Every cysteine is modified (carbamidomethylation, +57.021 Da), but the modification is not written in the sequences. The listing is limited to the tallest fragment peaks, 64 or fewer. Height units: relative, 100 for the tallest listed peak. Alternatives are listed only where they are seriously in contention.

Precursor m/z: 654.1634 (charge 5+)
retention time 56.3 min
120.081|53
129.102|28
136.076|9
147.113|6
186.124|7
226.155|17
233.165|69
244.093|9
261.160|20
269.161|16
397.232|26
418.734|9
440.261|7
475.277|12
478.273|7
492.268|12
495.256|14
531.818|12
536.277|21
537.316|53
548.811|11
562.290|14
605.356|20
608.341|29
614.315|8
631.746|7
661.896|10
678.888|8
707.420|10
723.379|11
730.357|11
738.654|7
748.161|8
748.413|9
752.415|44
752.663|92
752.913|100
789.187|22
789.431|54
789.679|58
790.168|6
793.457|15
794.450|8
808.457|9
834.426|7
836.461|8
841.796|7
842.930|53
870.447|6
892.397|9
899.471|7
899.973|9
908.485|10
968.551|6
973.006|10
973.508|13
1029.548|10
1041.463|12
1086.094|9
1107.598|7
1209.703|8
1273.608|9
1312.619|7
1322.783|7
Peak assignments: y1+ (147.11); y4+ (495.26); y5+ (608.34); y7+ (793.46); y7++ (397.23); y8+ (908.49); y9++ (536.28); y11+ (1273.61); y13++ (730.36); y15++ (842.93); y15+++ (562.29); y16++ (899.47); y17++ (973.01); y18++ (1029.55); y19++ (1086.09); b2+ (261.16); b9++ (492.27); b10++ (548.81); b11+ (1209.70); b11++ (605.36); b12+ (1322.78); b12++ (661.90); y1-H2O+ (129.10); a2+ (233.17); int GGE (244.09); int PKSVSD (614.32); imm(F) (120.08); imm(Y) (136.08); y16++ 13C (899.97); y17++ 13C (973.51)
Interpretation: IFGGEIKTHILLFLPKSVSDYDGKLSNFK, 99%
Modified residues: none; Molecular formula: C154H240N36O42; Monoisotopic mass: 3265.7751 Da; Explained intensity: 44%; Cleavages seen: 15 of 28; Organism: Homo sapiens; Neutral mass: 3265.781 Da

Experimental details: Sample source (organism): Homo sapiens. The proteins underwent trypsin digestion. Precursors were fragmented using HCD.